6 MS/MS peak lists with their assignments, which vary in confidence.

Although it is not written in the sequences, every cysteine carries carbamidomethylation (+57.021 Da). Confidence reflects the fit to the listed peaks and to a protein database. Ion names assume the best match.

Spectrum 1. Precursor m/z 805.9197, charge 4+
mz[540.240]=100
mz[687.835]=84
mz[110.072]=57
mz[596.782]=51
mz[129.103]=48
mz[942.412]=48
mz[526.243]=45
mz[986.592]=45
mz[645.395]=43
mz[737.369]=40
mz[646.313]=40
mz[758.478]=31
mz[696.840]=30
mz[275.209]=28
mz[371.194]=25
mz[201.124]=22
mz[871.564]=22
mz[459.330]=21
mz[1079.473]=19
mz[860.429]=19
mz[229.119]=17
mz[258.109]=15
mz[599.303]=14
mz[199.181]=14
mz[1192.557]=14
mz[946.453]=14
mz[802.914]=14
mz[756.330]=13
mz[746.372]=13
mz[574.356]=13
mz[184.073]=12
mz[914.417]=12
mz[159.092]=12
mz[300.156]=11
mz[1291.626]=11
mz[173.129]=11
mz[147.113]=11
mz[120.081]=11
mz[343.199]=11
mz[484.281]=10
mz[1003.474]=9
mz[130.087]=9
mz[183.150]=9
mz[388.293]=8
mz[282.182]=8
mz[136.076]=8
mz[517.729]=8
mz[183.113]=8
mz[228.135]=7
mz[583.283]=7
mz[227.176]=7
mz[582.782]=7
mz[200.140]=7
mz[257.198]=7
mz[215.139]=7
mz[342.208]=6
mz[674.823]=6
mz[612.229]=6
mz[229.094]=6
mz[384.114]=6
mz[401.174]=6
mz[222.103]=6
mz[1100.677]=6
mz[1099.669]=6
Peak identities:
147.113  y1+
275.209  y2+
388.293  y3+
459.330  y4+
574.356  y5+
645.395  y6+
758.478  y7+
871.564  y8+
986.592  y9+
1099.669  y10+
756.330  b6+
942.412  b7+
1079.473  b8+
540.240  b8++
1192.557  b9+
596.782  b9++
1291.626  b10+
646.313  b10++
696.840  b11++
746.372  b12++
802.914  b13++
860.429  b14++
946.453  b16++
1003.474  b17++
129.103  y1-H2O+
130.087  y1-NH3+
257.198  y2-H2O+
687.835  b11-H2O++
737.369  b12-H2O++
914.417  a7+
173.129  internal-VT-CO
183.113  internal-VT-H2O
199.181  internal-LI-CO
200.140  internal-NL-CO
201.124  internal-VT
227.176  internal-LI
228.135  internal-NL
229.094  internal-NN
229.119  internal-LD
258.109  internal-ADA
300.156  internal-IAD
371.194  internal-IADA
110.072  immonium H
136.076  immonium Y
159.092  immonium W
1100.677  y10+ 13C
Best candidate: RYESYGWHIVTVLDGDNNLDLIADAIKK as its M+2 isotope, probability 0.95

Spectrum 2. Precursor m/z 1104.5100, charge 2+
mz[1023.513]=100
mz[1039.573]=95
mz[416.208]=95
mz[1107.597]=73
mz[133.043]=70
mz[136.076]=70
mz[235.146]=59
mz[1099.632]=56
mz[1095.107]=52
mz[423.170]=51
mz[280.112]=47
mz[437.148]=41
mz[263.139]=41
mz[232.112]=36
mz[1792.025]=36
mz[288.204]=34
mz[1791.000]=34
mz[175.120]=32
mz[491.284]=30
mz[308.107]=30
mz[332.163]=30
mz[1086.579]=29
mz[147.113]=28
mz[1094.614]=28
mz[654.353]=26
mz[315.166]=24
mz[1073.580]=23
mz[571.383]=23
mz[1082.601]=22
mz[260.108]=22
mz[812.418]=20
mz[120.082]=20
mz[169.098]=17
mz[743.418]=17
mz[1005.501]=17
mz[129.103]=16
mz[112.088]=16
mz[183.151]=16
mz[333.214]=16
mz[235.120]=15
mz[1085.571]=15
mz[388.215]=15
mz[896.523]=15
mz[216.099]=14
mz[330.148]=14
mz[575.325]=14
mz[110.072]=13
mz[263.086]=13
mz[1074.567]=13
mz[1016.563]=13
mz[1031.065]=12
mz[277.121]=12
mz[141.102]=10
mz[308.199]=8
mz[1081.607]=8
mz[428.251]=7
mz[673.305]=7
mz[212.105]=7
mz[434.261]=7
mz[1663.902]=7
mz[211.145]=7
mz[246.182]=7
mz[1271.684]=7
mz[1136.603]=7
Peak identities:
147.113  y1+
246.182  y2+
333.214  y3+
434.261  y4+
491.284  y5+
654.353  y6+
812.418  y8+
1023.513  y10+
1136.603  y11+
263.139  b2+
423.170  b3+
129.103  y1-H2O+
1005.501  y10-H2O+
235.146  a2+
437.148  internal-CFE
120.082  immonium F
133.043  immonium C(cam)
136.076  immonium Y
Best candidate: YVCFEGADQLPNGTYGTSVK as its M+2 isotope, probability 0.95

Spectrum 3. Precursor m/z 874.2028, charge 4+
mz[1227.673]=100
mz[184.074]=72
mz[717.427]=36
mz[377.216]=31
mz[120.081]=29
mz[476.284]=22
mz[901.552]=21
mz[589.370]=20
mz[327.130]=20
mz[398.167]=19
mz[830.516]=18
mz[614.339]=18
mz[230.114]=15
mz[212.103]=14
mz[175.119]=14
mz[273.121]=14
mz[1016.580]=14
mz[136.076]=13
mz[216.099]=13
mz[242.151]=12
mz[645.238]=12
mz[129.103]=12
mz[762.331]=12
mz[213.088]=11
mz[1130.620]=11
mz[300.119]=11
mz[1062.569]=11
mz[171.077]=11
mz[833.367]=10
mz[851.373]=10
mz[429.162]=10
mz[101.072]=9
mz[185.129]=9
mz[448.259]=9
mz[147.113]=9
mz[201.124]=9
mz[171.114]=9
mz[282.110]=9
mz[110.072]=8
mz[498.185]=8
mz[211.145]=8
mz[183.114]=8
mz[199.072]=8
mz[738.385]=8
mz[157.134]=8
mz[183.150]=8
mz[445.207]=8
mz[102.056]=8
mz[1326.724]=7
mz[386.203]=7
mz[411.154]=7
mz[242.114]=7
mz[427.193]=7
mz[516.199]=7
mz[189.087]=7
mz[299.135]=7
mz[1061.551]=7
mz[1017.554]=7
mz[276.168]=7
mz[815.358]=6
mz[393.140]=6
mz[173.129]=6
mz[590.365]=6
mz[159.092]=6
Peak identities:
175.119  y1+
276.168  y2+
377.216  y3+
476.284  y4+
589.370  y5+
717.427  y6+
830.516  y7+
901.552  y8+
1016.580  y9+
1130.620  y10+
1227.673  y11+
614.339  y11++
1326.724  y12+
851.373  b8+
199.072  b2-H2O+
300.119  b3-H2O+
429.162  b4-H2O+
516.199  b5-H2O+
762.331  b7-H2O+
833.367  b8-H2O+
102.056  a1+
189.087  a2+
157.134  internal-AI-CO
171.114  internal-VA
173.129  internal-IS-CO
183.114  internal-IS-H2O
185.129  internal-AI
201.124  internal-IS
212.103  internal-PN
216.099  internal-SQ
230.114  internal-QT
242.151  internal-IQ
273.121  internal-SNA
327.130  internal-PND
386.203  internal-AISN
398.167  internal-PNDA
445.207  internal-SQTQ
101.072  immonium Q
120.081  immonium F
Best candidate: ESTESFVAISTAISNALSQTQVPNDAIQLVTTR as its M+2 isotope, probability 0.75 / ESTESFVAISTAISN[Deamidated]ALSQTQVPNDAIQLVTTR as its M+1 isotope, probability 0.10
The extra dalton could be deamidation or an isotope peak.

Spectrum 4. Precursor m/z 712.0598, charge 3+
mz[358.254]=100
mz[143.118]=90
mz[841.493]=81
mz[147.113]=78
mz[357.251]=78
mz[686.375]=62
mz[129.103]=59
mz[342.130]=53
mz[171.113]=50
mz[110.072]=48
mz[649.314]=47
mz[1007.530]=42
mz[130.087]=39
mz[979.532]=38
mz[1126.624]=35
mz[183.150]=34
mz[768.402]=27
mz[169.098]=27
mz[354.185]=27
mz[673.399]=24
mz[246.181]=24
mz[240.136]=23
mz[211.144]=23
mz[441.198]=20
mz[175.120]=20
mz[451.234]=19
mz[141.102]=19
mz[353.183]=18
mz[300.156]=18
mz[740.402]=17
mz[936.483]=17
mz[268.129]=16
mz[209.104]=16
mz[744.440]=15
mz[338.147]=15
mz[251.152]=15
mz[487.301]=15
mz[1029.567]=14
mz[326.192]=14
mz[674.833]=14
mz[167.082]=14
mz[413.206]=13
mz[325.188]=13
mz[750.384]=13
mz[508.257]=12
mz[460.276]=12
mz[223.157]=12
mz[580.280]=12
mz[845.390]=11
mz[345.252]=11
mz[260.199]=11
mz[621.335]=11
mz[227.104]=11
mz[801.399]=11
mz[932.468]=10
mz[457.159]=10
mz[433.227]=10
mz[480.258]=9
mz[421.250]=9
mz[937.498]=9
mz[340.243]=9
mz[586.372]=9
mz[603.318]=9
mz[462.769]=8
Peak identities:
175.120  y1+
487.301  y4+
586.372  y5+
673.399  y6+
744.440  y7+
841.493  y8+
421.250  y8++
1029.567  y10+
1126.624  y11+
768.402  b8+
433.227  b9++
936.483  b10+
1007.530  b11+
462.769  y9-H2O++
750.384  b8-H2O+
740.402  a8+
979.532  a11+
240.136  internal-APA
Best candidate: LREGPGSAPAAPSTPASVIAQR as its M+1 isotope, probability 0.90

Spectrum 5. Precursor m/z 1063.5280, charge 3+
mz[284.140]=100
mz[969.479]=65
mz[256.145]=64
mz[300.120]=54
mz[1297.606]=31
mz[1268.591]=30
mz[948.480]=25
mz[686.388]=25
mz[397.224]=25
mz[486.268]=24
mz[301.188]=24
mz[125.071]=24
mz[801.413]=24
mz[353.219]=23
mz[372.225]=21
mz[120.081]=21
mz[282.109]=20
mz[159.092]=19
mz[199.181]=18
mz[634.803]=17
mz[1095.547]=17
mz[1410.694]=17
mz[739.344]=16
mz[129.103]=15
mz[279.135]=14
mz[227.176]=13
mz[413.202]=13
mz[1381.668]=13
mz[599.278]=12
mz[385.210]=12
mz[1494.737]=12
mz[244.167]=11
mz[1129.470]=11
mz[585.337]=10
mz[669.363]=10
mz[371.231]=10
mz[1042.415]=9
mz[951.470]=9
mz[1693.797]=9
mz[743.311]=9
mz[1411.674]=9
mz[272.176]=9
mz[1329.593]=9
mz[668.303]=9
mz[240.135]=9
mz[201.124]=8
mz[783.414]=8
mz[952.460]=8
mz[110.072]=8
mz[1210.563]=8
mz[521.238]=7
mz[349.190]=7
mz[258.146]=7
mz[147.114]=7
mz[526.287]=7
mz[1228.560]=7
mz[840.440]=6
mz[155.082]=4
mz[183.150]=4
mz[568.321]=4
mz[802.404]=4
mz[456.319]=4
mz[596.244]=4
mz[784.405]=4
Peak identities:
147.114  y1+
244.167  y2+
301.188  y3+
372.225  y4+
486.268  y5+
585.337  y6+
686.388  y7+
801.413  y8+
948.480  y9+
1095.547  y10+
1210.563  y11+
1297.606  y12+
1410.694  y13+
227.176  b2+
568.321  b5+
669.363  b6+
783.414  b7+
840.440  b8+
969.479  b9+
1268.591  b12+
634.803  b12++
1381.668  b13+
129.103  y1-H2O+
951.470  b9-H2O+
952.460  b9-NH3+
199.181  a2+
155.082  internal-GP
201.124  internal-LS
256.145  internal-PW-CO
282.109  internal-PSD-H2O
284.140  internal-PW
300.120  internal-PSD
397.224  internal-LPW
413.202  internal-PSDI
526.287  internal-PSDIL
110.072  immonium H
120.081  immonium F
159.092  immonium W
Best candidate: LLFGHTNGEPSDILPWLSDFFDTVNAGPK as its M+1 isotope, probability 0.99

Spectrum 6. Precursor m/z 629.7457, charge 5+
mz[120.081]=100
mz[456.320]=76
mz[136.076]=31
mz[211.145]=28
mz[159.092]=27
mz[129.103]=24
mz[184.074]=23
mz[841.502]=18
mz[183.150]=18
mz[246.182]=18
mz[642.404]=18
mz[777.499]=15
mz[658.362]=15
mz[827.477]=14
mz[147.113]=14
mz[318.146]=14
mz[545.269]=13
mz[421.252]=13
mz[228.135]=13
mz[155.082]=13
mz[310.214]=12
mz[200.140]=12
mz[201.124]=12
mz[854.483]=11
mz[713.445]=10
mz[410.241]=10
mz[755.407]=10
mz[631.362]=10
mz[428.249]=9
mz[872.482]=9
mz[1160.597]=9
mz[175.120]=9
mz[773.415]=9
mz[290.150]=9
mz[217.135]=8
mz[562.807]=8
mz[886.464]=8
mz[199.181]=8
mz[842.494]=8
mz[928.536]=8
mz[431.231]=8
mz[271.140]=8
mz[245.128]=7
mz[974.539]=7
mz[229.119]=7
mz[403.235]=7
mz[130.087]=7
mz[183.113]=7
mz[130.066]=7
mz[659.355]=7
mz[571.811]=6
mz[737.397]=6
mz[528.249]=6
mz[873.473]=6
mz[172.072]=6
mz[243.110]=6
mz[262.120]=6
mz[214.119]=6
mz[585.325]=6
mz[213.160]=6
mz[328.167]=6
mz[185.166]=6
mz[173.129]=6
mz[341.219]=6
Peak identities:
147.113  y1+
246.182  y2+
456.320  y4+
642.404  y5+
713.445  y6+
827.477  y7+
974.539  y8+
1160.597  y10+
428.249  b4+
773.415  b7+
872.482  b8+
571.811  b11++
129.103  y1-H2O+
130.087  y1-NH3+
410.241  b4-H2O+
755.407  b7-H2O+
854.483  b8-H2O+
562.807  b11-H2O++
155.082  internal-PG
172.072  internal-NG
173.129  internal-TV-CO
183.113  internal-TV-H2O
183.150  internal-LP-CO
185.166  internal-LV-CO
200.140  internal-IN-CO
201.124  internal-TV
211.145  internal-LP
213.160  internal-LV
214.119  internal-VN
217.135  internal-PF-CO
228.135  internal-IN
229.119  internal-LD
243.110  internal-NGA
245.128  internal-PF
262.120  internal-FN
271.140  internal-VNG
310.214  internal-PLV
318.146  internal-PGY
341.219  internal-INL
431.231  internal-PGYI
545.269  internal-PGYIN
120.081  immonium F
136.076  immonium Y
159.092  immonium W
Best candidate: EGKLPFTVVNGAPGYINLLDAFNAWPLVK as its M+1 isotope, probability 0.80 / EGKLPFTVVNGAPGYIN[Deamidated]LLDAFNAWPLVK, probability 0.05 / EGKLPFTVVN[Deamidated]GAPGYINLLDAFNAWPLVK, probability 0.05
The extra dalton could be deamidation or an isotope peak.

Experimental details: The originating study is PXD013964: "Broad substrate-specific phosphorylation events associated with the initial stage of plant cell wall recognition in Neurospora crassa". Source organism: Neurospora crassa. Conditions of this sample: strain: FGSC 2489; genotype: wild type; medium: Vogel's salts, pre-grown on 2% sucrose; treatment: cellobiose; dose: 0.5%; time: 2 minute. enzyme=trypsin. Measurements were performed with Q Exactive as the instrument.